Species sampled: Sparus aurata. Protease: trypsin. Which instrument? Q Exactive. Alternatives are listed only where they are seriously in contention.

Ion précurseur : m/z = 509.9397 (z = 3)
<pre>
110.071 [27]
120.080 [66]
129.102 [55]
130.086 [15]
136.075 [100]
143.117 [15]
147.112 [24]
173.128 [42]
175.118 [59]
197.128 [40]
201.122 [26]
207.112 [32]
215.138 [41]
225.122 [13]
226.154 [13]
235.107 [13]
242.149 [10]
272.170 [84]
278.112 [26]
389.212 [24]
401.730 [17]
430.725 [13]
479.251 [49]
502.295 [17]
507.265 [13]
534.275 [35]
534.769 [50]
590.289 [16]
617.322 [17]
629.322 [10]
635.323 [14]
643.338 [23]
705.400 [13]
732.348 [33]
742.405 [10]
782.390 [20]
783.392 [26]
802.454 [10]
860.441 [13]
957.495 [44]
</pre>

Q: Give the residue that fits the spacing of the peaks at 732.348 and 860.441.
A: Observed 128.093, residue mass 128.095, matched to lysine (K).

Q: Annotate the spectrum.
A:
175.12 y1
215.14 a2
225.12 b2-H2O
389.21 y3
430.73 y7(2+)
479.25 y8(2+)
502.30 y4
534.28 y9-H2O(2+)
534.77 y9-NH3(2+)
617.32 y5
643.34 y11(2+)
732.35 y6
860.44 y7
957.50 y8

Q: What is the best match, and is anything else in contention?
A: ELSLQPKDDIVDR - very high, 99%

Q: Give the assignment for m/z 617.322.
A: mz=617.322; ion=y5; description=the last 5 residues (DIVDR), charge 1+

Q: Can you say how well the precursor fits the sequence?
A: The m/z calculates to 509.9386, so the error is +2.1 ppm.